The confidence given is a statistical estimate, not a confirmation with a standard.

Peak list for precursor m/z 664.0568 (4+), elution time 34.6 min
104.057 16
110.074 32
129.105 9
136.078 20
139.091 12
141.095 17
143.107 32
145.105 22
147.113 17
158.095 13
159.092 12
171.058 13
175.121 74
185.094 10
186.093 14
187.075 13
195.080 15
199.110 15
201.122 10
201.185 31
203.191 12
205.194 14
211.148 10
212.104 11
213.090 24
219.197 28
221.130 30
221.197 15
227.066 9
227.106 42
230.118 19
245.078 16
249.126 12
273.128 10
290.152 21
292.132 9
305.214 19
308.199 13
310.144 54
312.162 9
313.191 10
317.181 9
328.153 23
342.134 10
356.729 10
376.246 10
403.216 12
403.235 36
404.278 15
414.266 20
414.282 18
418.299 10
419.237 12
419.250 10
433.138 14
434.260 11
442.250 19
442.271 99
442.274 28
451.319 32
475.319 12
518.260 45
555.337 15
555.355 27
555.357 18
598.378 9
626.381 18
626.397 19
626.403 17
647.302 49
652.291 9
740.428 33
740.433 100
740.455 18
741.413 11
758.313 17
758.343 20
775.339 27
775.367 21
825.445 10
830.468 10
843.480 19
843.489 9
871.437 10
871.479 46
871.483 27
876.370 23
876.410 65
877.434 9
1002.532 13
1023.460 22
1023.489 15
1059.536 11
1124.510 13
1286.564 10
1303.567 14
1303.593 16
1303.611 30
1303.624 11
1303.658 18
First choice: [iTRAQ8plex]-HLANMMGEDPETFTQEDIDR (confident)
Formula: C104[13C]7H173N30[15N]O40S2; Calculated monoisotopic mass: 2652.2103 Da; Precursor error: -4.6 ppm; Intensity explained: 42%; Bonds covered: 16 of 19; Neutral mass: 2652.198 Da
Labelled peaks: 158.095: y1-NH3 | 175.121: y1 | 305.214: whole tag | 310.144: int PET-H2O | 328.153: int PET | 342.134: int EDP | 403.235: y3 | 414.282: a1 | 433.138: int MGED | 442.271: b1 | 518.260: y4 | 555.355: b2 | 626.397: b3 | 647.302: y5 | 740.433: b4 | 758.343: y6-NH3 | 775.367: y6 | 843.480: a5 | 871.479: b5 | 876.410: y7 | 1002.532: b6 | 1023.460: y8 | 1059.536: b7 | 1124.510: y9 | 1286.564: b9-NH3 | 1303.611: b9

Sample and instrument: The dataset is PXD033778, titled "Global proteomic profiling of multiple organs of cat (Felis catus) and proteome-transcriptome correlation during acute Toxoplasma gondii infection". In terms of species, the sample is from Felis catus. Experimental condition: time: 7 days post-infection. Digestion was done with trypsin. The experiment used TripleTOF 5600 as its mass spectrometer.